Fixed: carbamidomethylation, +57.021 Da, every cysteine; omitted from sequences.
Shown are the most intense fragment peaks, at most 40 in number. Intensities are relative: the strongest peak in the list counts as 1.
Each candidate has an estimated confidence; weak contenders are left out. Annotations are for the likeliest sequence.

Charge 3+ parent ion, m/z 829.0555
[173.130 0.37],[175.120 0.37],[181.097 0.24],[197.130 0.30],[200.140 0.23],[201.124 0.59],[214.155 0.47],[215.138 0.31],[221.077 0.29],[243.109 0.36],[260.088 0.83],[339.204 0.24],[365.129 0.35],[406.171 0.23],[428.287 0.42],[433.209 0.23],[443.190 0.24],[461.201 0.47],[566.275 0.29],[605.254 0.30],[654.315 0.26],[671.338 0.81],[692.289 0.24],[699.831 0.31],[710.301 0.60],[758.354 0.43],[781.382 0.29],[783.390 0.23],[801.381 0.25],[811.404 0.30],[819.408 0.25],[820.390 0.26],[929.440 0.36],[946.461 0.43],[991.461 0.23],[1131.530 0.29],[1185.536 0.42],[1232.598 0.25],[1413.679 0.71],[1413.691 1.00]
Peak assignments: 221.077 y2, 365.129 y4, 710.301 y7, 461.201 b5, 671.338 b7, 946.461 b9, 1131.530 b11, 1232.598 b12, 260.088 y3-H2O, 692.289 y7-H2O, 443.190 b5-H2O, 654.315 b7-NH3, 801.381 b8-NH3, 929.440 b9-NH3, 433.209 a5
Putative peptide: TSGTNPLFQNATTTVQNPTFSGDS [probable]
Modified residues: none
Chemical formula: C105H161N29O41
Theoretical neutral mass: 2484.1405 Da
Intensity explained: 39%
Cleavages seen: 8 of 23
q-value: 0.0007
Residues whose order the peaks leave open: T1-N5, P6-L7, F8-Q9, N10-A11, T13-N17, P18-F20, S21-G22, D23-S24

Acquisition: Biological source: Danio rerio. The sample: material: regenerating mandible tissue. Digestion enzyme: trypsin. MS/MS acquired on Q Exactive HF. Where isotope peaks gave a fragment's charge, it was converted to its singly charged m/z.